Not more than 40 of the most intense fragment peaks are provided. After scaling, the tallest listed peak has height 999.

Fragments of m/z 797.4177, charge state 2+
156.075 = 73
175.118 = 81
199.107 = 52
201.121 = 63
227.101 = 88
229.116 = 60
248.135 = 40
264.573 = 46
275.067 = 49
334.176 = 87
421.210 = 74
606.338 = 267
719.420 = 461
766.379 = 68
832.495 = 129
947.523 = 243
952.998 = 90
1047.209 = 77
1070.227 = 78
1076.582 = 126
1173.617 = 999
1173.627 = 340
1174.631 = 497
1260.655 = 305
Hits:
#1 LGYSPEDIIGNIFR [firm, 99%]
PTMs: none; Precursor error: +0.6 ppm; Source protein: Replication factor C subunit 2 (RFC2, P35250); Position in protein: 288-301; Taxon: Homo sapiens; Peptide ends: one end was not made by the enzyme; Order not fixed by the main ion series: L1-Y3, G10-F13
Fragment ions: 175.118: y1, 199.107: internal PE-CO, 201.121: internal DI-CO, 227.101: internal PE, 229.116: internal DI, 334.176: b3, 421.210: b4, 606.338: y5, 719.420: y6, 832.495: y7, 947.523: y8, 1076.582: y9, 1173.627: y10, 1260.655: y11

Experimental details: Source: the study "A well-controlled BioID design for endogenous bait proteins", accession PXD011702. The sample was prepared from Homo sapiens. Conditions of this sample: strain: HCT116; material: cells; treatment: doxorubicin and biotin; dose: doxorubicin 1 µM; biotin 50 µM; time: 24 h; medium: McCoy's 5A with dialyzed FBS; extract: streptavidin enrichment of biotinylated proteins. The digesting enzyme was trypsin. Instrument = Q Exactive. Fragments with a clear isotope pattern were recalculated as singly charged ions.